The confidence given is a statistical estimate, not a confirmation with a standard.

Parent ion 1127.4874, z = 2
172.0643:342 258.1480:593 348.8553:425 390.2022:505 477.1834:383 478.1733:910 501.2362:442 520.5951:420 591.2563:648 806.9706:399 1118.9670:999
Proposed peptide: EFLEDYDDDRDDPKYYR
ID confidence: low
Neutral mass: 2252.960 Da
Peak assignments: 390.2022 -> b3; 501.2362 -> y3; 1118.9670 -> precursor-NH3²⁺

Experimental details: Sample origin: Mus musculus. Sample conditions: strain: AML12; material: extracellular vesicles from hepatocyte conditioned medium; genotype: wild type; medium: serum-free medium; time: 48 h conditioning; extract: ultracentrifugation EV pellet. The proteins had been digested by trypsin. Run on Q Exactive.